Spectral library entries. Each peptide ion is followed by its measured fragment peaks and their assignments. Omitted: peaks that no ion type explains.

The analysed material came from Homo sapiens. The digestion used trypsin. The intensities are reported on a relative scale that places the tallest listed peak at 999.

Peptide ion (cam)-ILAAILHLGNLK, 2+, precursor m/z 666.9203
251.151(28) <int. LH>, 256.201(348) <a2>, 284.197(45) <b2>,
355.233(278) <b3>, 364.237(35) <int. ILH>, 369.248(46) <int. LAAI>,
397.745(23) <y7^2>, 414.230(24) <y4-NH3>, 426.273(211) <b4>,
431.262(153) <y4>, 435.268(25) <int. AILH>, 527.319(23) <y5-NH3>,
539.354(65) <b5>, 544.338(56) <y5>, 581.879(39) <y11^2>,
681.401(310) <y6>, 789.499(49) <b7>, 794.489(227) <y7>,
907.577(159) <y8>, 978.611(391) <y9>, 1032.624(91) <y10-NH3>,
1049.647(999) <y10>, 1162.734(181) <y11>
Confidence in the match: fairly confident